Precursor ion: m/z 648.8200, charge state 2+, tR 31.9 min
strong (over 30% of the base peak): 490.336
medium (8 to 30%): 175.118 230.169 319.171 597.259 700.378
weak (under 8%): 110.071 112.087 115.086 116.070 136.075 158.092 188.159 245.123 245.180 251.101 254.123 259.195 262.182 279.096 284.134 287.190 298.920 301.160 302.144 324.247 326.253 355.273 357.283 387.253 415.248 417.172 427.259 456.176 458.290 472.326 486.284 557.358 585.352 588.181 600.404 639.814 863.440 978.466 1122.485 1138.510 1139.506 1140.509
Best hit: [+229.1629]-GQAVDYDGSR, confident, 99%
Modified residues: a TMT 6/10/11-plex tag on the N-terminus | Molecular formula: C51[13C]4H86N15[15N]O20 | Theoretical neutral mass: 1295.6309 Da | Precursor mass error: -4.2 ppm | Explained intensity: 47% | Backbone bonds with an ion: 8 of 9 | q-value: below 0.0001 | Protein match: Protein disulfide-isomerase A4 (Pdia4, P08003) | Taxon: Mus musculus | Precursor neutral mass: 1295.625 Da
Explained peaks: 175.118 -> y1; 319.171 -> y3; 597.259 -> y5; 287.190 -> b1; 415.248 -> b2; 486.284 -> b3; 585.352 -> b4; 700.378 -> b5; 863.440 -> b6; 978.466 -> b7; 158.092 -> y1-NH3; 245.123 -> y2-NH3; 301.160 -> y3-H2O; 302.144 -> y3-NH3; 417.172 -> y4-NH3; 259.195 -> a1; 387.253 -> a2; 458.290 -> a3; 557.358 -> a4; 639.814 -> precursor-H2O^2; 251.101 -> internal DY-CO; 279.096 -> internal DY; 112.087 -> immonium R-NH3; 136.075 -> immonium Y; 230.169 -> whole tag

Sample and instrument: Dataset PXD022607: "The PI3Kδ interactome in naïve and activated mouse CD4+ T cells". The sample comes from Mus musculus. Sample details: material: CD4+ T cell blasts; extract: streptavidin affinity purification; mixed: p110δ-AviTag vs control pull-down, unstimulated vs TCR-stimulated. The peptides come from proteins digested with trypsin. For these measurements the instrument was Q Exactive Plus and fragmentation was done by HCD.